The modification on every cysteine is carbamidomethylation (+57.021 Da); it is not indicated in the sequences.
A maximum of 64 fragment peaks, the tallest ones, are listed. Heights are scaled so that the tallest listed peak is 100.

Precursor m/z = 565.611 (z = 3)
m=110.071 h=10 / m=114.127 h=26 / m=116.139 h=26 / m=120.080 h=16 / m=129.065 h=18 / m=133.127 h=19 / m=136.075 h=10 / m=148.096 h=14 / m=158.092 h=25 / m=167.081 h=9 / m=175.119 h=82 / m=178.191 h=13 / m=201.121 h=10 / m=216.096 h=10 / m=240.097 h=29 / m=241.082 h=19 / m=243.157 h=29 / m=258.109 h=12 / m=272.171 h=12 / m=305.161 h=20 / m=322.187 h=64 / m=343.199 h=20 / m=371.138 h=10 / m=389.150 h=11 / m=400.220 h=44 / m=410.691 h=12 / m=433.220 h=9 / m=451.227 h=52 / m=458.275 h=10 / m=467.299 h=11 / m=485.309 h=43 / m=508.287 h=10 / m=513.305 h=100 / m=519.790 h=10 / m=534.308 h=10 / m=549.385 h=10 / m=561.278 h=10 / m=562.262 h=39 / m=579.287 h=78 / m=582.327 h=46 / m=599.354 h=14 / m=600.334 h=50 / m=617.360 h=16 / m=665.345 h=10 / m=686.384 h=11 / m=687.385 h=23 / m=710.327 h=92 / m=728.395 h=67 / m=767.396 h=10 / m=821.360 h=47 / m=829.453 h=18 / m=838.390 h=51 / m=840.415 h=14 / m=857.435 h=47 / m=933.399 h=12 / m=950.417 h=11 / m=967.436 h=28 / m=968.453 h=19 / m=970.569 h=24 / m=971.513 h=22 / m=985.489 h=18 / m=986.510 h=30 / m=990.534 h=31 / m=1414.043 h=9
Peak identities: [(120.08, "F immonium"), (158.09, "y1-NH3"), (175.12, "y1"), (216.10, "int. SQ"), (240.10, "int. QE-H2O"), (258.11, "int. QE"), (305.16, "y2-NH3"), (322.19, "y2"), (343.20, "b3"), (371.14, "int. EQM-H2O"), (389.15, "int. EQM"), (400.22, "b4"), (410.69, "y6-H2O++"), (433.22, "y3-H2O"), (451.23, "y3"), (485.31, "a5"), (513.31, "b5"), (561.28, "y4-H2O"), (562.26, "y4-NH3"), (579.29, "y4"), (582.33, "b6-H2O"), (600.33, "b6"), (710.33, "y5"), (728.40, "b7"), (821.36, "y6-NH3"), (838.39, "y6"), (840.42, "b8-NH3"), (857.44, "b8"), (950.42, "y7-NH3"), (967.44, "y7"), (968.45, "b9-NH3"), (985.49, "b9")]
Suggested sequence: DAK[Dimethyl]GISQEQMQEFR (highly likely)
Theoretical neutral mass: 1693.8094 Da | Source protein: Alpha-actinin-4 (Actn4, P57780) | Protein positions: 759-772 | Protein's organism: Mus musculus

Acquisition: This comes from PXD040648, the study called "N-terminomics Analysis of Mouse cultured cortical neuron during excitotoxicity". organism=Mus musculus. The study asks which neuronal proteins are proteolytically processed during glutamate-induced excitotoxicity, using N-terminomics (TAILS) on cultured mouse cortical neurons. Untreated neurons and neurons treated with 100 µM glutamate, with or without 20 µM calpeptin, for 30 or 240 min were differentially dimethyl-labelled and combined 1:1, in three biological replicates. These runs appear to be fractions of a calpeptin plus glutamate, 240 min, replicate 3 mix. Sample details: strain: C57BL/6; material: primary cortical neurons (embryonic, 7 days in vitro); medium: neurobasal medium with B27; extract: N-terminal peptide enrichment (TAILS); fraction: fraction 1. Proteolysis: trypsin. Instrument: LTQ Orbitrap; fragmentation: HCD.